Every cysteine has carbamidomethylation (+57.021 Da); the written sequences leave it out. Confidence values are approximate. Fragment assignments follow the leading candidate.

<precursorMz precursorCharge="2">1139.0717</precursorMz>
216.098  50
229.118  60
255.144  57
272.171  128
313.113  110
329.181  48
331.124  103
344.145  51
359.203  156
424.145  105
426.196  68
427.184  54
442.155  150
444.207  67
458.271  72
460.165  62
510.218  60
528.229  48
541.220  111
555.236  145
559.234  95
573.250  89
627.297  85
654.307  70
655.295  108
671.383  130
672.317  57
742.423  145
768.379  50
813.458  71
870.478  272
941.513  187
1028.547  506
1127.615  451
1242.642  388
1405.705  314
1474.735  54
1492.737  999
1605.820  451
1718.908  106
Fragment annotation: 272.171: y(2), 359.203: y(3), 458.271: y(4), 671.383: y(7), 742.423: y(8), 813.458: y(9), 870.478: y(10), 941.513: y(11), 1028.547: y(12), 1127.615: y(13), 1242.642: y(14), 1405.705: y(15), 1492.737: y(16), 1605.820: y(17), 1718.908: y(18), 229.118: b(2), 344.145: b(3), 559.234: b(5), 672.317: b(6), 255.144: y(2)-17, 1474.735: y(16)-18, 541.220: b(5)-18, 654.307: b(6)-18, 655.295: b(6)-17, 768.379: b(7)-17, 216.098: internal NT, 313.113: internal DNT-18, 329.181: internal NTL, 331.124: internal DNT, 444.207: internal DNTL, 460.165: internal EDNT
Likeliest peptide: VEDNTLISYDVSAGAAGGVVSPR
Certainty: 0.99
Other possibilities: nothing close
Mods: none; Theoretical neutral mass: 2276.1285 Da; Intensity explained: 87%; Bonds covered: 17 of 22; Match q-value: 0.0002; Neutral mass: 2276.129 Da; Order taken from the database: V1-E2, N4-T5, G17-V19, P22-R23

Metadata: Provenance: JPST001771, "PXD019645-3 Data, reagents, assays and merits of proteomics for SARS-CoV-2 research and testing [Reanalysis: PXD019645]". Sample details: material: cells. The digestion used trypsin. Instrument | Orbitrap Fusion Lumos.